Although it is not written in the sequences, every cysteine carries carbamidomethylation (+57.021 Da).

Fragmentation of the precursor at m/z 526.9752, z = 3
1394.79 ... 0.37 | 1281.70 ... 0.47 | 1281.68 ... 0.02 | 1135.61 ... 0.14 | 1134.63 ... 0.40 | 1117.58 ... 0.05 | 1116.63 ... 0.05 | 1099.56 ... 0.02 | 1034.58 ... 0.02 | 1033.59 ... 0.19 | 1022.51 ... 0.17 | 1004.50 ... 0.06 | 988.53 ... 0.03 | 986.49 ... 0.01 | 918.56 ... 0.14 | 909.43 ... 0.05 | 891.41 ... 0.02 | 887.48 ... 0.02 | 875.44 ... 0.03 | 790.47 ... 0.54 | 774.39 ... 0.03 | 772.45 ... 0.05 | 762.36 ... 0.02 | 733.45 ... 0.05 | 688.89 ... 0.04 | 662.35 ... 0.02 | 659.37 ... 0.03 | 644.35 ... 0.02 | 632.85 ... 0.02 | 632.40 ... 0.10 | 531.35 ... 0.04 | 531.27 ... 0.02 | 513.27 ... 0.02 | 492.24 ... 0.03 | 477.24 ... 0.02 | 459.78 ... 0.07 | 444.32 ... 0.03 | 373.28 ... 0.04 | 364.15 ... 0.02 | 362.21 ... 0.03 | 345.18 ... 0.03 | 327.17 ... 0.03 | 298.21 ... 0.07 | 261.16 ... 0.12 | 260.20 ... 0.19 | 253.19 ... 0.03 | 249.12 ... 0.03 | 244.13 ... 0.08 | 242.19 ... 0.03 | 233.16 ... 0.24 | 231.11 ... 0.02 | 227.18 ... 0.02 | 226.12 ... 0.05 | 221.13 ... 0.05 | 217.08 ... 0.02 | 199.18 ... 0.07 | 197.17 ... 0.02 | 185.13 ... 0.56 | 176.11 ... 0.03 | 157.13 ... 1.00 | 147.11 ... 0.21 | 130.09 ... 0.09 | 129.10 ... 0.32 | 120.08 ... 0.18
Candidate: ALLFTDKGTTSALLK
Match probability: 99%
Modifications: none | Calculated mass: 1577.9029 Da | Precursor error: +0.6 ppm | Matched intensity: 89% | Bond coverage: 12 of 14 | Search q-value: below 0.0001 | Source protein: protein disulfide-isomerase (SMACR_01494, A0A8S8ZG83) | Location: 167-181 | Precursor neutral mass: 1577.904 Da
Assignments:
1394.79 ... 0.37 [y13] | 1281.70 ... 0.47 [y12] | 1281.68 ... 0.02 [?] | 1135.61 ... 0.14 [b11] | 1134.63 ... 0.40 [y11] | 1117.58 ... 0.05 [b11-H2O] | 1116.63 ... 0.05 [y11-H2O] | 1099.56 ... 0.02 [?] | 1034.58 ... 0.02 [?] | 1033.59 ... 0.19 [y10] | 1022.51 ... 0.17 [?] | 1004.50 ... 0.06 [?] | 988.53 ... 0.03 [?] | 986.49 ... 0.01 [?] | 918.56 ... 0.14 [y9] | 909.43 ... 0.05 [?] | 891.41 ... 0.02 [?] | 887.48 ... 0.02 [?] | 875.44 ... 0.03 [?] | 790.47 ... 0.54 [y8] | 774.39 ... 0.03 [?] | 772.45 ... 0.05 [y8-H2O] | 762.36 ... 0.02 [?] | 733.45 ... 0.05 [?] | 688.89 ... 0.04 [y13-H2O 2+] | 662.35 ... 0.02 [?] | 659.37 ... 0.03 [?] | 644.35 ... 0.02 [?] | 632.85 ... 0.02 [y12-NH3 2+] | 632.40 ... 0.10 [y6] | 531.35 ... 0.04 [y5] | 531.27 ... 0.02 [?] | 513.27 ... 0.02 [?] | 492.24 ... 0.03 [FTDK internal] | 477.24 ... 0.02 [LFTD internal] | 459.78 ... 0.07 [y9 2+] | 444.32 ... 0.03 [y4] | 373.28 ... 0.04 [y3] | 364.15 ... 0.02 [FTD internal] | 362.21 ... 0.03 [LFT internal] | 345.18 ... 0.03 [TDK internal] | 327.17 ... 0.03 [TDK-H2O internal] | 298.21 ... 0.07 [b3] | 261.16 ... 0.12 [LF internal] | 260.20 ... 0.19 [y2] | 253.19 ... 0.03 [?] | 249.12 ... 0.03 [FT internal] | 244.13 ... 0.08 [DK internal] | 242.19 ... 0.03 [y2-H2O] | 233.16 ... 0.24 [LF-CO internal] | 231.11 ... 0.02 [FT-H2O internal] | 227.18 ... 0.02 [LL internal] | 226.12 ... 0.05 [?] | 221.13 ... 0.05 [FT-CO internal] | 217.08 ... 0.02 [TD internal] | 199.18 ... 0.07 [LL-CO internal] | 197.17 ... 0.02 [?] | 185.13 ... 0.56 [b2] | 176.11 ... 0.03 [?] | 157.13 ... 1.00 [a2] | 147.11 ... 0.21 [y1] | 130.09 ... 0.09 [y1-NH3] | 129.10 ... 0.32 [y1-H2O] | 120.08 ... 0.18 [immonium F]

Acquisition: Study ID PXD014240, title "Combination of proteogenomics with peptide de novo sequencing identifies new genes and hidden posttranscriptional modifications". Biological source: Sordaria macrospora. The sample: strain: R19027 (wild type); genotype: wild type; genome: PRJNA391581; material: mycelium; time: 7 days; medium: BMM liquid medium; method: trypsin digestion, pH 8. Digestion was done with trypsin.